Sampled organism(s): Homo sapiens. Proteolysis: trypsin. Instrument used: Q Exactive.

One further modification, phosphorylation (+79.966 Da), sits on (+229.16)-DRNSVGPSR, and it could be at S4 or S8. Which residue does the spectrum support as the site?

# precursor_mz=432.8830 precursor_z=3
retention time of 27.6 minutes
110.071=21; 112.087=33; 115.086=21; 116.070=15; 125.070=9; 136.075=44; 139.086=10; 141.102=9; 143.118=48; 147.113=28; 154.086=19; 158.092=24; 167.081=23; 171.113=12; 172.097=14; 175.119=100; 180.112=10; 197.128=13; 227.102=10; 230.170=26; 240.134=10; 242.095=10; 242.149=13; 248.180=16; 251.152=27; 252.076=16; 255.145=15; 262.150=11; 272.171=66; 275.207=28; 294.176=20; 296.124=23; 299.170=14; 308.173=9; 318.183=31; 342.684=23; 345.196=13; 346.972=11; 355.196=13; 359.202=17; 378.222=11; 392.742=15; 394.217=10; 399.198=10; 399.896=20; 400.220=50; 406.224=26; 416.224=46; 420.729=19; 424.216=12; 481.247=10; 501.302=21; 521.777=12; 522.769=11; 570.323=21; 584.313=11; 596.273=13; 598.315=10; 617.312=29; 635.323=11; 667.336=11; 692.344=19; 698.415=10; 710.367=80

The modification lies on S4, hence (+229.16)-DRNS(+79.97)VGPSR. Checked against y2 at 262.150, y3 at 359.202 and y4 at 416.224: S4 fits, no fit for S8.

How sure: probable, 90%
Explained peaks: 112.087 immonium R-NH3, 158.092 y1-NH3, 175.119 y1, 230.170 cleaved tag, 242.149 b2-H2O++, 251.152 b2++, 262.150 y2, 299.170 b3-H2O++, 308.173 b3++, 342.684 b4-H3PO4++, 345.196 b1, 359.202 y3, 399.198 y4-NH3, 400.220 prec-H3PO4+++, 416.224 y4, 420.729 b6-H3PO4++, 501.302 b2, 584.313 y6-H3PO4, 598.315 b3-NH3